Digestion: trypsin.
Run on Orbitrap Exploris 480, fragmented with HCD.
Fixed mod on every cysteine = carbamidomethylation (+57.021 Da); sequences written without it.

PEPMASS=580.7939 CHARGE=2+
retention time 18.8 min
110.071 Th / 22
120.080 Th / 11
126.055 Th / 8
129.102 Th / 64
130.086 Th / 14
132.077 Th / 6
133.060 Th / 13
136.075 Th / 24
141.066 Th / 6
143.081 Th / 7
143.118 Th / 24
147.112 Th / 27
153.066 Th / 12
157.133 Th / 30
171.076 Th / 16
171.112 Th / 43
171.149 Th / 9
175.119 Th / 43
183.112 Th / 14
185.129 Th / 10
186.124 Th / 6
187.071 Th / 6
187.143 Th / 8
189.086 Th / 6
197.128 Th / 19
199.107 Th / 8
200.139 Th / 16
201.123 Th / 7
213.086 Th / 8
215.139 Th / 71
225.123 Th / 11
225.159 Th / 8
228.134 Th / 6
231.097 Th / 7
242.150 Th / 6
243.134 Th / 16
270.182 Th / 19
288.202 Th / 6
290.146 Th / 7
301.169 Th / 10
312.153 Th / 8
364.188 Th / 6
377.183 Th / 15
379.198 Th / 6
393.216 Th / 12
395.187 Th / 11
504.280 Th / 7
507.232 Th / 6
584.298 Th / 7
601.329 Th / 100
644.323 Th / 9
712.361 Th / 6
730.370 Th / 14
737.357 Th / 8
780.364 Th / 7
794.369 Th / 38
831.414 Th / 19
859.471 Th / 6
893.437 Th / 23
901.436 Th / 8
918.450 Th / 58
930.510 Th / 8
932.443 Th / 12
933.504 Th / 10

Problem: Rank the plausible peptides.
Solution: ELSTEPTIDR (prob. 99%)

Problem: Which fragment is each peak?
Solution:
* 175.12 = y1
* 215.14 = a2
* 225.12 = b2-H2O
* 243.13 = b2
* 290.15 = y2
* 301.17 = y5^2
* 312.15 = b3-H2O
* 504.28 = y4
* 584.30 = y5-NH3
* 601.33 = y5
* 712.36 = y6-H2O
* 730.37 = y6
* 831.41 = y7
* 918.45 = y8